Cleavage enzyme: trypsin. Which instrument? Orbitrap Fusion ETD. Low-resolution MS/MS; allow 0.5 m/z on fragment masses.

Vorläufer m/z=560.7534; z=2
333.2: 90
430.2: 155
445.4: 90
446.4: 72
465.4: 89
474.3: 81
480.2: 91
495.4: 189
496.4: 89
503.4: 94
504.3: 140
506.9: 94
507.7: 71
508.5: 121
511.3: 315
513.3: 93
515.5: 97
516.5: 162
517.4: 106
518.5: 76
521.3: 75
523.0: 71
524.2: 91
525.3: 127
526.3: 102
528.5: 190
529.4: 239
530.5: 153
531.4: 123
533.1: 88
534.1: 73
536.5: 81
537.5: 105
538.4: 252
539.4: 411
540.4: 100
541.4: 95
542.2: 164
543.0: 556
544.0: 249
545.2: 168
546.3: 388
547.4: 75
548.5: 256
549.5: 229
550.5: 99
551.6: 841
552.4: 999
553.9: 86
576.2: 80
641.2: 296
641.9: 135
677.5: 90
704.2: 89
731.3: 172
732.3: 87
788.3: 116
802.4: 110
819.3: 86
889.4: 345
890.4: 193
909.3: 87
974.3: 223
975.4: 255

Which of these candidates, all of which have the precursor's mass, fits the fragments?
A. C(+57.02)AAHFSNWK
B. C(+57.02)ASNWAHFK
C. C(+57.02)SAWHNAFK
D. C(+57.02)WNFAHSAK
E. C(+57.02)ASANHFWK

Option: E; peptide: C(+57.02)ASANHFWK. Matched b and y fragment ions: 6 for A, 4 for B, 3 for C, 2 for D and 10 for E.

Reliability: 0.99
Peak annotations:
333.2,y2
480.2,y3
731.3,y5
802.4,y6
889.4,y7
445.4,y7^2+
641.2,b6
788.3,b7
974.3,b8
551.6,p-18^2+
732.3,y5 M+1
890.4,y7 M+1